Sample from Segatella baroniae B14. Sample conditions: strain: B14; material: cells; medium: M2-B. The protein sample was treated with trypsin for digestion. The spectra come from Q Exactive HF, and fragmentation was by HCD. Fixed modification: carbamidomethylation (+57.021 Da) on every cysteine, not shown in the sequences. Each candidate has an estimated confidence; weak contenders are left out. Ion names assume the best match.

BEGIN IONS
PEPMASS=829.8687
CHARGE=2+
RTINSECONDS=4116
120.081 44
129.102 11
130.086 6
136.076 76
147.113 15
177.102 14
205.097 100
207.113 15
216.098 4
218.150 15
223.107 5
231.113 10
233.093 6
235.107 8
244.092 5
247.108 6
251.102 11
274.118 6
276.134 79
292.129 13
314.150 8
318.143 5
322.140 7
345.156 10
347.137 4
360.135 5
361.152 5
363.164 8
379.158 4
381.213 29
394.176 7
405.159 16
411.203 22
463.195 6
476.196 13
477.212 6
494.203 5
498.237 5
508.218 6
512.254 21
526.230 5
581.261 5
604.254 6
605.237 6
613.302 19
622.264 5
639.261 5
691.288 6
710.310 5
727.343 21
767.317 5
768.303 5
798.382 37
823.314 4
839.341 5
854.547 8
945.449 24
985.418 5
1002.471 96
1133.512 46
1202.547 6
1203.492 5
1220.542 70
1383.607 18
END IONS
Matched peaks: y1 +K (147.11); y2 +A (218.15); y3 +Y (381.21); y4 +M (512.25); y5 +T (613.30); y6 +N (727.34); y7 +A (798.38); y8 +F (945.45); y9 +G (1002.47); y10 +M (1133.51); y11 +S (1220.54); y12 +Y (1383.61); b2 +FG (205.10); b3 +A (276.13); b5 +YS (526.23); y1-H2O (129.10); y1-NH3 (130.09); b5-H2O (508.22); b6-H2O (639.26); a2 (177.10); a5 (498.24); int. AY-CO (207.11); int. NT (216.10); int. YS-CO (223.11); int. YS-H2O (233.09); int. AY (235.11); int. YS (251.10); int. GAY (292.13); int. AYS (322.14); int. NTM (347.14); int. GAYS (379.16); imm F (120.08); imm Y (136.08)
Top hit: FGAYSMGFANTMYAK
Reliability: 99%
PTMs: none | Elemental formula: C76H107N17O21S2 | Calculated mass: 1657.7269 Da | Precursor error: -2.4 ppm | Explained intensity: 79% | From protein: OmpA-related protein (PBR_2166, D8DWT8)